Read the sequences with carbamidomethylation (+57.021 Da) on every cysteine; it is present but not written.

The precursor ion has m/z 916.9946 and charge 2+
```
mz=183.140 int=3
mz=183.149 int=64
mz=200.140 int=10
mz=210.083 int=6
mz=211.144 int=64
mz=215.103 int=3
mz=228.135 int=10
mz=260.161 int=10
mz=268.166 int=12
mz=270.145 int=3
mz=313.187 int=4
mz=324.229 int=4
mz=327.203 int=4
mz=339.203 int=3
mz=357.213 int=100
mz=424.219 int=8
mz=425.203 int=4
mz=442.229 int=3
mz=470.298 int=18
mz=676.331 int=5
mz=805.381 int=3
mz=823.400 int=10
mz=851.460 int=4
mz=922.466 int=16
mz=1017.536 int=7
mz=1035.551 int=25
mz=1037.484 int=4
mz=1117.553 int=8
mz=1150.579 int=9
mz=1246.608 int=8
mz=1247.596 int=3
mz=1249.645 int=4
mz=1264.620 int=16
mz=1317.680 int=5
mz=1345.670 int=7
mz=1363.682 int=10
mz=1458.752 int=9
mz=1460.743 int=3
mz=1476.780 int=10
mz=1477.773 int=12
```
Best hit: QVVDPSKDFTFVLPIGA
Posterior probability: 99%
Elemental formula: C86H133N19O25; Calculated mass: 1831.9720 Da; Error: +1.4 ppm; Intensity explained: 80%; Bond coverage: 8 of 16; Protein: Uncharacterized protein (NVIE_016740, A0A060HS03); Precursor neutral mass: 1831.975 Da; Order not fixed by the main ion series: Q1-V2, P5-T10, I15-A17
Fragment assignments:
183.149,internal LP-CO
200.140,a2
211.144,internal LP
215.103,internal VD
228.135,b2
260.161,y3
268.166,internal PIG
313.187,internal PSK
324.229,internal LPI
327.203,b3
339.203,y4-H2O
357.213,y4
424.219,b4-H2O
425.203,b4-NH3
442.229,b4
470.298,y5
676.331,internal PSKDFT
1117.553,b10
1246.608,b11-H2O
1247.596,b11-NH3
1264.620,b11
1345.670,b12-H2O
1363.682,b12
1458.752,b13-H2O
1476.780,b13
1477.773,b13 iso1

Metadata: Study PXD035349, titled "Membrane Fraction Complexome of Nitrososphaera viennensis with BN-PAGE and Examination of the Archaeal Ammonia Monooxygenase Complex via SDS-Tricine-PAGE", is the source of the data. Organism of origin: Nitrososphaera viennensis EN76. Sample details: strain: EN76; material: membrane fraction; medium: freshwater medium with ammonium chloride and pyruvate; setting: continuous bioreactor culture; extract: n-dodecyl-beta-D-maltoside solubilised membrane proteins, gel bands. The digest was prepared with trypsin. Measurements were performed with Q Exactive HF as the instrument. Where isotope peaks gave a fragment's charge, it was converted to its singly charged m/z.